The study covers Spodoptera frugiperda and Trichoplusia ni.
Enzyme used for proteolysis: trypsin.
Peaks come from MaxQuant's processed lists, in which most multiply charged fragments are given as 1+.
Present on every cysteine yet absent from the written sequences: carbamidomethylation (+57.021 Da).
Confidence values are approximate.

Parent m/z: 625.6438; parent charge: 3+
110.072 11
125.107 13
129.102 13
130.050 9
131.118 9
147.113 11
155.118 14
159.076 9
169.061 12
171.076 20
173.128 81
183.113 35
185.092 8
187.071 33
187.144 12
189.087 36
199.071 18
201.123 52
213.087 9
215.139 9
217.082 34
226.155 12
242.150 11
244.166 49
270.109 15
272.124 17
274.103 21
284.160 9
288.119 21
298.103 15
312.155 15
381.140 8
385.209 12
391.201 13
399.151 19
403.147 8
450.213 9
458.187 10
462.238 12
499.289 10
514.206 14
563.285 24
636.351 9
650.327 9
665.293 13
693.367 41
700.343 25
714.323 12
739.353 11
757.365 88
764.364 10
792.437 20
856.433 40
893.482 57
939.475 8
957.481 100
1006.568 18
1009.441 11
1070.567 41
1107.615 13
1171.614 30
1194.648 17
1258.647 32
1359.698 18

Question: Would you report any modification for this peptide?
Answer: Yes, the peptide carries oxidation on M16.

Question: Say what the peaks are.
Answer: 147.113 [y1 +K], 244.166 [y2 +P], 391.201 [y3 +M[Oxidation]], 462.238 [y4 +A], 563.285 [y5 +T], 700.343 [y6 +H], 757.365 [y7 +G], 856.433 [y8 +V], 957.481 [y9 +T], 1070.567 [y10 +I], 1171.614 [y11 +T], 1258.647 [y12 +S], 1359.698 [y13 +T], 201.123 [b2 +LS], 129.102 [y1-H2O], 226.155 [y2-H2O], 499.289 [y5-CH4SO], 636.351 [y6-CH4SO], 693.367 [y7-CH4SO], 739.353 [y7-H2O], 792.437 [y8-CH4SO], 893.482 [y9-CH4SO], 939.475 [y9-H2O], 1006.568 [y10-CH4SO], 1107.615 [y11-CH4SO], 1194.648 [y12-CH4SO], 183.113 [b2-H2O], 312.155 [b3-H2O], 173.128 [a2], 159.076 [internal EG-CO], 169.061 [internal EG-H2O], 171.076 [internal TS-H2O], 187.071 [internal EG], 187.144 [internal TI-CO], 189.087 [internal TS], 199.071 [internal SE-H2O], 215.139 [internal TI], 217.082 [internal SE], 270.109 [internal GET-H2O], 274.103 [internal SEG], 288.119 [internal GET], 403.147 [internal SEGE], 110.072 [H immonium]

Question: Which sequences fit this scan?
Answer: LSEGETSTITVGHTAM[Oxidation]PK - 99%

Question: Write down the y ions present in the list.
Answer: y1, y2, y3, y4, y5, y6, y7, y8, y9, y10, y11, y12 and y13.

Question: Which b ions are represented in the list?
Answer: b2.

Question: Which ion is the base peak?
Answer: m/z 957.481 is assigned as y9, that is, the last 9 residues (TVGHTAMPK), charge 1+.